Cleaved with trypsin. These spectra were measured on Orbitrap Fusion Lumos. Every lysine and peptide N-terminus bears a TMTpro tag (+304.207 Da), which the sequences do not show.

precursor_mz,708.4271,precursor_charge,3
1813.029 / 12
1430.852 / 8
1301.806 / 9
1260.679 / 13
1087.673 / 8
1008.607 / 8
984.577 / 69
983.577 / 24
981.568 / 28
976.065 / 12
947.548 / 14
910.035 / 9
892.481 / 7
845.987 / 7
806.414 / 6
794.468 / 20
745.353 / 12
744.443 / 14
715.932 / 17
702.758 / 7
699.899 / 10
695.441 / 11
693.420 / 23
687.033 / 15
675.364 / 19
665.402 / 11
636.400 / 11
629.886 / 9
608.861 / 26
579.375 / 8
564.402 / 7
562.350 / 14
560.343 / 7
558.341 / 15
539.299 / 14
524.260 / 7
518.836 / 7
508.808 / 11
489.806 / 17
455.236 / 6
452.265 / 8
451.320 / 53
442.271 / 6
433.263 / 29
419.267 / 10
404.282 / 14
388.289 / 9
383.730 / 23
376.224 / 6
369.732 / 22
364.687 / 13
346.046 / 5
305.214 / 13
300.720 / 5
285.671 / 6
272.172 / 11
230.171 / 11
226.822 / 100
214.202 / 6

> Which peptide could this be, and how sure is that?
ALREELVTLTGGQK [0.99]

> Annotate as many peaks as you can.
intact tag	305.21
y1	451.32
b5 2+	452.27
b6 2+	508.81
b7 2+	558.34
y2-NH3	562.35
y2	579.38
b8 2+	608.86
y3	636.40
b9 2+	665.40
y4	693.42
precursor-NH3 3+	702.76
b10 2+	715.93
b11 2+	744.44
y5	794.47
y7	1008.61
b10	1430.85

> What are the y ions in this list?
y1, y2, y3, y4, y5 and y7.

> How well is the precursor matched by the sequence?
-0.6 ppm, based on a calculated m/z of 708.4275.

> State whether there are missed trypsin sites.
The count is 1, after R3.

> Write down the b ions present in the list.
b5, b6, b7, b8, b9, b10 and b11.